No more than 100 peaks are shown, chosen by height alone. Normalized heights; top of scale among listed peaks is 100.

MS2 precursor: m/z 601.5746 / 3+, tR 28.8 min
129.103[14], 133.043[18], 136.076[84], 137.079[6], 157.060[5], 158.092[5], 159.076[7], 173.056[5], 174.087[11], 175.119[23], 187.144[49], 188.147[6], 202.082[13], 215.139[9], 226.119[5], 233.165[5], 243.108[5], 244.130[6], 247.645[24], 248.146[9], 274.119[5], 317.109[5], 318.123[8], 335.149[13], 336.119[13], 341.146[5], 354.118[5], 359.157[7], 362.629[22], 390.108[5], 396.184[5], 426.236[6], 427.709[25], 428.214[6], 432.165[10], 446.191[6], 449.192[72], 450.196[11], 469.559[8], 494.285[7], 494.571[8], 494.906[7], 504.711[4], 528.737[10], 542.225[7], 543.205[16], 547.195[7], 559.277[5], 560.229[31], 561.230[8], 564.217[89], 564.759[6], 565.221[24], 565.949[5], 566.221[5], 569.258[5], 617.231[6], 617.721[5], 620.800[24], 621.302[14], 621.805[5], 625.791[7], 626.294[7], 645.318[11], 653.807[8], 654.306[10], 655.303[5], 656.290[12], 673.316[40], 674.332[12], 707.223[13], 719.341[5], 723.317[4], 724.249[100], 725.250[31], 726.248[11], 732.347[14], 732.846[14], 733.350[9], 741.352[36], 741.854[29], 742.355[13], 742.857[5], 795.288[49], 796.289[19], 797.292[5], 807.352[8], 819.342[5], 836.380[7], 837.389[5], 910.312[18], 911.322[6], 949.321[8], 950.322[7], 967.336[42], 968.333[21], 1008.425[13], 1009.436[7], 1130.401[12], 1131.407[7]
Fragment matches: 724.249 y5 | 564.217 y4 | 136.076 Imm-Y | 449.192 y3 | 795.288 y6 | 967.336 y8 | 673.316 b6 | 560.229 b5 | 725.250 y5 13C | 565.221 y4 13C | 175.119 y1 | 362.629 y5^2 | 968.333 y8 13C | 796.289 y6 13C | 910.312 y7 | 133.043 Imm-C(cam) | 543.205 b5-17 | 335.149 y2 | 336.119 int. YGD | 202.082 b2 | 1008.425 b9 | 707.223 y5-17 | 1130.401 y9 | 656.290 b6-17 | 450.196 y3 13C | 726.248 y5 13C2 | 645.318 a6 | 174.087 a2 | 432.165 y3-17 | 318.123 y2-17 | 561.230 b5 13C | 949.321 y8-18 | 836.380 b7 | 547.195 y4-17 | 1009.436 b9 13C | 950.322 y8-18 13C | 1131.407 y9 13C | 359.157 int. DKD | 542.225 b5-18 | 244.130 int. DK | 446.191 int. SDKD | 137.079 Imm-Y 13C | 911.322 y7 13C | 566.221 y4 13C2 | 158.092 y1-17 | 797.292 y6 13C2 | 837.389 b7 13C | 354.118 y5-17^2 | 390.108 int. C[Carbamidomethyl]DN | 173.056 int. GD | 317.109 b3 | 504.711 b9^2
Proposed peptide: NSDKDIYGDAC[Carbamidomethyl]DNC[Carbamidomethyl]R
Posterior probability: 99%
Close rivals: none found
Mods: carbamidomethylation on C11 and carbamidomethylation on C14
Monoisotopic mass: 1801.6996 Da
Error: +1.3 ppm
Intensity explained: 66%
Bonds covered: 12 of 14

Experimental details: This sample is of Sus scrofa domesticus origin. Experimental condition: material: decellularized heart extracellular matrix hydrogel. Proteins were proteolysed with trypsin. Acquired on Q Exactive HF with HCD.